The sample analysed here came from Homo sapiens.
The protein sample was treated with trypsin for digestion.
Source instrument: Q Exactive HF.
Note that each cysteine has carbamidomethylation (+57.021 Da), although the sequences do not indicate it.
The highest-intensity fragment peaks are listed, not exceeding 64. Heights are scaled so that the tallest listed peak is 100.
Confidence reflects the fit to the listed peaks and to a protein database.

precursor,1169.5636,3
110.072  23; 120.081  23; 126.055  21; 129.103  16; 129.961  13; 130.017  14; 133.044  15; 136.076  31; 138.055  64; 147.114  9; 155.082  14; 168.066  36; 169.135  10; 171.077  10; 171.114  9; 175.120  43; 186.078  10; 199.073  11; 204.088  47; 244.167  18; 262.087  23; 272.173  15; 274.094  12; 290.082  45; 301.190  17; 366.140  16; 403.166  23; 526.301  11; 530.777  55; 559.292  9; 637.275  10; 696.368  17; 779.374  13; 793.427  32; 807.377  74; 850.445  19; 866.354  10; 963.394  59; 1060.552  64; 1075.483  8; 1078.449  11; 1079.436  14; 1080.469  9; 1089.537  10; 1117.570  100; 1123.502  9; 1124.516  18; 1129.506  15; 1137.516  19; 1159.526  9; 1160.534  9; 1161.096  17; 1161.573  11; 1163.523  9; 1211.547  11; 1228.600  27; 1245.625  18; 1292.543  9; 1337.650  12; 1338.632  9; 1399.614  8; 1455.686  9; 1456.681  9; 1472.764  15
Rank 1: GHQGEQGLP[+15.9949]GFSTSGSSSFGLNLQGPP[+15.9949]GPP[+15.9949]GPQGPK
Assignment confidence: very low, 35%
Next best: none close
Ions assigned:
* 147.114 = y1
* 244.167 = y2
* 301.190 = y3
* 526.301 = y5
* 696.368 = y7
* 793.427 = y8
* 850.445 = y9
* 1060.552 = y11
* 530.777 = y11 2+
* 1117.570 = y12
* 559.292 = y12 2+
* 1245.625 = y13
* 1472.764 = y15
* 637.275 = b6
* 807.377 = b8
* 1124.516 = b11
* 1211.547 = b12
* 1399.614 = b14
* 129.103 = y1-H2O
* 1228.600 = y13-NH3
* 1089.537 = y23-NH3 2+
* 155.082 = internal-GP
* 171.077 = internal-P[+15.9949]G
* 171.114 = internal-GL
* 110.072 = immonium H
* 120.081 = immonium F